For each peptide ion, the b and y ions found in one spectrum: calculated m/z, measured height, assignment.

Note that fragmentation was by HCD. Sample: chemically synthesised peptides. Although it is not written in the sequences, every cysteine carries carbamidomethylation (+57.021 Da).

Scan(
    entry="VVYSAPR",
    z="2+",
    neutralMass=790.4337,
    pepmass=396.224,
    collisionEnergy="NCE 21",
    msms={
    199.1441: (31, "b2"),
    272.1717: (2, "y2"),
    297.1557: (9, "y5++"),
    343.2088: (4, "y3"),
    346.6899: (1, "y6++"),
    362.2074: (1, "b3"),
    430.2408: (16, "y4"),
    593.3042: (100, "y5"),
    692.3726: (6, "y6")
}
)

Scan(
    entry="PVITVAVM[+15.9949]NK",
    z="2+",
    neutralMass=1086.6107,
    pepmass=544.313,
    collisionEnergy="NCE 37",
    msms={
    147.1128: (3, "y1"),
    197.1284: (100, "b2"),
    261.1557: (16, "y2"),
    310.2125: (12, "b3"),
    408.1911: (32, "y3"),
    411.2602: (5, "b4"),
    507.2596: (14, "y4"),
    510.3286: (1, "b5"),
    578.2966: (20, "y5"),
    581.3657: (2, "b6"),
    677.3651: (11, "y6"),
    778.4128: (18, "y7"),
    891.4968: (14, "y8"),
    990.5652: (3, "y9")
}
)

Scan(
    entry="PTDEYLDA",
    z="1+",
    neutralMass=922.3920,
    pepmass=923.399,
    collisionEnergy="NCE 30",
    msms={
    199.1077: (17, "b2"),
    205.0819: (3, "y2"),
    314.1347: (61, "b3"),
    318.1660: (2, "y3"),
    443.1772: (100, "b4"),
    606.2406: (65, "b5"),
    719.3246: (16, "b6"),
    834.3516: (18, "b7")
}
)

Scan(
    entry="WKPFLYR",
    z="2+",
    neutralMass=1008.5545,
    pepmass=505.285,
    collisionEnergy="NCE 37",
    msms={
    175.1190: (12, "y1"),
    315.1815: (2, "b2"),
    338.1823: (3, "y2"),
    348.1974: (4, "y5++"),
    412.2449: (1, "y6++"),
    451.2664: (6, "y3"),
    598.3348: (11, "y4"),
    695.3875: (100, "y5"),
    823.4825: (2, "y6")
}
)

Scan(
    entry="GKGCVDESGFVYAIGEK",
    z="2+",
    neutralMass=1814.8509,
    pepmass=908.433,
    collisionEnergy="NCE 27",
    msms={
    147.1128: (25, "y1"),
    186.1237: (41, "b2"),
    243.1452: (7, "b3"),
    276.1554: (11, "y2"),
    333.1768: (96, "y3"),
    403.1758: (25, "b4"),
    446.2609: (49, "y4"),
    502.2442: (33, "b5"),
    517.2980: (52, "y5"),
    617.2712: (43, "b6"),
    650.2874: (8, "b12++"),
    680.3614: (51, "y6"),
    685.8059: (12, "b13++"),
    742.3480: (4, "b14++"),
    746.3138: (21, "b7"),
    779.4298: (23, "y7"),
    815.8745: (5, "y15++"),
    833.3458: (11, "b8"),
    879.9220: (21, "y16++"),
    926.4982: (9, "y8"),
    983.5197: (39, "y9"),
    1037.4357: (17, "b10"),
    1070.5516: (55, "y10"),
    1136.5040: (43, "b11"),
    1199.5942: (49, "y11"),
    1299.5674: (22, "b12"),
    1314.6212: (100, "y12"),
    1370.6045: (36, "b13"),
    1413.6897: (40, "y13"),
    1483.6886: (41, "b14"),
    1540.7101: (8, "b15"),
    1573.7203: (17, "y14"),
    1630.7417: (52, "y15"),
    1669.7527: (9, "b16")
}
)